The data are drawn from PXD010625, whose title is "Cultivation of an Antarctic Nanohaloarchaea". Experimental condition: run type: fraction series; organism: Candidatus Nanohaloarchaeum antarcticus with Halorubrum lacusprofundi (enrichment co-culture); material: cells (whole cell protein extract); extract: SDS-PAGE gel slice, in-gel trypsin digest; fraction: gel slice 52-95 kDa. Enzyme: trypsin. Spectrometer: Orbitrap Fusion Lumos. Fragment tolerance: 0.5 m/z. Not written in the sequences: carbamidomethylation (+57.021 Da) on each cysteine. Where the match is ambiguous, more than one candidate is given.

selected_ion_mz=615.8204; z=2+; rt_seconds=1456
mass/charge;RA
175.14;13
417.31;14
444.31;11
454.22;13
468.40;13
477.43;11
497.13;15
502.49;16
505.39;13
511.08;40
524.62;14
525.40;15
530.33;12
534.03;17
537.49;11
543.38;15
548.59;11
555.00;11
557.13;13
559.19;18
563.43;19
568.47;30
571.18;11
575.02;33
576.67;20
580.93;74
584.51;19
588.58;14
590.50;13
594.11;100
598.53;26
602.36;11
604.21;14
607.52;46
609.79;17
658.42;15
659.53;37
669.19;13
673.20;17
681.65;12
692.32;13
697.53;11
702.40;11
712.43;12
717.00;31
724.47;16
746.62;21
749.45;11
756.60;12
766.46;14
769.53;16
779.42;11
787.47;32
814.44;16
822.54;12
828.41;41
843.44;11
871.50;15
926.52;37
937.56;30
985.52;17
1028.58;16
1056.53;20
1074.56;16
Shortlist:
1. TWREQIGNAR (near certain)
Modifications: none
Monoisotopic mass: 1229.6265 Da
Mass error: -0.2 ppm
Share of listed intensity explained: 13%
Cleavages seen: 7 of 9
Observed mass: 1229.626 Da
Order taken from the database: T1-R3
Labelled peaks:
175.14	y1
417.31	y4
444.31	b3
530.33	y5
658.42	y6
787.47	y7
814.44	b6
871.50	b7
985.52	b8
1056.53	b9